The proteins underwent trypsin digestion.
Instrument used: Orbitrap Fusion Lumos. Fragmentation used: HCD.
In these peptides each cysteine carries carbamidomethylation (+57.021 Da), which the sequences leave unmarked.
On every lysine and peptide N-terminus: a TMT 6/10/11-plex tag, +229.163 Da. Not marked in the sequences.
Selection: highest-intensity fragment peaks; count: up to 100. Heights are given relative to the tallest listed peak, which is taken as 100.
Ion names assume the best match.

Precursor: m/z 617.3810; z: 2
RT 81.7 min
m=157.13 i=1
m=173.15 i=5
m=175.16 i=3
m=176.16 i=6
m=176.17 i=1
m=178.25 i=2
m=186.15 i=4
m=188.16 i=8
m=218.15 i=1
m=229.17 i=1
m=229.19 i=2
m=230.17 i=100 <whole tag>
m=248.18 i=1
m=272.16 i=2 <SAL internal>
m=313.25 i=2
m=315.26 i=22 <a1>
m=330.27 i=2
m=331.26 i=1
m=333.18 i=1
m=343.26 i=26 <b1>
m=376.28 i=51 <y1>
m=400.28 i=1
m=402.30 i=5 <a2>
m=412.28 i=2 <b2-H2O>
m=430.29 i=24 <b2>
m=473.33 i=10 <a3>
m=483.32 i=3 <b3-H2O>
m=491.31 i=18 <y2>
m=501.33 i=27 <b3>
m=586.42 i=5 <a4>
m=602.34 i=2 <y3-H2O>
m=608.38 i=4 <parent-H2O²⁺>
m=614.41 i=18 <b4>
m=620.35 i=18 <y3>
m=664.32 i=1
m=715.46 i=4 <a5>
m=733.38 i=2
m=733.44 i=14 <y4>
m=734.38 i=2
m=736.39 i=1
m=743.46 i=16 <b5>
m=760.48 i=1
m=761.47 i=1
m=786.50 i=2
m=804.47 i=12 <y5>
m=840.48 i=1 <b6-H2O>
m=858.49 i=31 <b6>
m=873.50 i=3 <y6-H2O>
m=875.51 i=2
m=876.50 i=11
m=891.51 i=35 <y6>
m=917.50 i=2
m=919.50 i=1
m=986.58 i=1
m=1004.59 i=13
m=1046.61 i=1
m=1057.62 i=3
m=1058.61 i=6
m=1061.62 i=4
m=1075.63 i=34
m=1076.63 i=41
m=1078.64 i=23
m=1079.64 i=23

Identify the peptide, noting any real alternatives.
* LSALEDK (99%)